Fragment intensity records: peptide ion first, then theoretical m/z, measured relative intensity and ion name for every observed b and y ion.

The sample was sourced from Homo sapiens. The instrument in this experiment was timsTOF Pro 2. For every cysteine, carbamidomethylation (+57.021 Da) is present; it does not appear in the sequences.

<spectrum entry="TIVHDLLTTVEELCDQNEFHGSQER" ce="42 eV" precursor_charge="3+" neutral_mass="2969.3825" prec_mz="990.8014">
<ms2>
<peak mz="430.704" int="87" assignment="y7 2+"/>
<peak mz="432.220" int="87" assignment="y3"/>
<peak mz="451.266" int="100" assignment="b4"/>
<peak mz="576.274" int="98" assignment="y5"/>
<peak mz="679.377" int="52" assignment="b6"/>
<peak mz="713.333" int="64" assignment="y6"/>
<peak mz="792.461" int="14" assignment="b7"/>
<peak mz="860.401" int="39" assignment="y7"/>
<peak mz="874.868" int="94" assignment="y14 2+"/>
<peak mz="893.509" int="75" assignment="b8"/>
<peak mz="991.480" int="98" assignment="b17 2+"/>
<peak mz="1039.448" int="89" assignment="y17 2+"/>
<peak mz="1089.971" int="64" assignment="y18 2+"/>
<peak mz="1226.576" int="34" assignment="b21 2+"/>
<peak mz="1260.569" int="50" assignment="y21 2+"/>
<peak mz="1464.794" int="87" assignment="b13"/>
</ms2>
</spectrum>

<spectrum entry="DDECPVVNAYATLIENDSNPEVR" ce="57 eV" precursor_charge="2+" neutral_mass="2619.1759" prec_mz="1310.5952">
<ms2>
<peak mz="274.187" int="73" assignment="y2"/>
<peak mz="500.283" int="50" assignment="y4"/>
<peak mz="520.134" int="72" assignment="b4"/>
<peak mz="716.256" int="98" assignment="b6"/>
<peak mz="815.324" int="57" assignment="b7"/>
<peak mz="816.385" int="63" assignment="y7"/>
<peak mz="930.428" int="73" assignment="y8"/>
<peak mz="1000.404" int="32" assignment="b9"/>
<peak mz="1059.470" int="100" assignment="y9"/>
<peak mz="1172.554" int="21" assignment="y10"/>
<peak mz="1234.505" int="7" assignment="b11"/>
</ms2>
</spectrum>

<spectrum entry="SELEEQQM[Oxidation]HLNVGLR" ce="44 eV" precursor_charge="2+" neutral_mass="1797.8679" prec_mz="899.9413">
<ms2>
<peak mz="330.166" int="79" assignment="b3"/>
<peak mz="444.293" int="62" assignment="y4"/>
<peak mz="459.209" int="100" assignment="b4"/>
<peak mz="558.336" int="19" assignment="y5"/>
<peak mz="671.420" int="52" assignment="y6"/>
<peak mz="716.310" int="51" assignment="b6"/>
<peak mz="808.479" int="55" assignment="y7"/>
<peak mz="844.368" int="48" assignment="b7"/>
<peak mz="1128.463" int="20" assignment="b9"/>
<peak mz="1241.547" int="61" assignment="b10"/>
</ms2>
</spectrum>

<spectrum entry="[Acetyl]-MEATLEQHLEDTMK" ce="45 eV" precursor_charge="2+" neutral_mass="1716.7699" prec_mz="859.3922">
<ms2>
<peak mz="278.153" int="47" assignment="y2"/>
<peak mz="303.101" int="64" assignment="b2"/>
<peak mz="374.138" int="51" assignment="b3"/>
<peak mz="379.201" int="83" assignment="y3"/>
<peak mz="475.186" int="74" assignment="b4"/>
<peak mz="494.228" int="31" assignment="y4"/>
<peak mz="588.270" int="32" assignment="b5"/>
<peak mz="623.271" int="89" assignment="y5"/>
<peak mz="717.312" int="49" assignment="b6"/>
<peak mz="736.355" int="34" assignment="y6"/>
<peak mz="845.371" int="25" assignment="b7"/>
<peak mz="873.413" int="100" assignment="y7"/>
<peak mz="982.430" int="29" assignment="b8"/>
<peak mz="1001.472" int="71" assignment="y8"/>
<peak mz="1095.514" int="24" assignment="b9"/>
<peak mz="1130.515" int="45" assignment="y9"/>
<peak mz="1224.557" int="27" assignment="b10"/>
<peak mz="1243.599" int="39" assignment="y10"/>
<peak mz="1339.583" int="14" assignment="b11"/>
<peak mz="1344.646" int="33" assignment="y11"/>
<peak mz="1415.683" int="13" assignment="y12"/>
<peak mz="1440.631" int="22" assignment="b12"/>
<peak mz="1544.726" int="24" assignment="y13"/>
<peak mz="1571.672" int="28" assignment="b13"/>
</ms2>
</spectrum>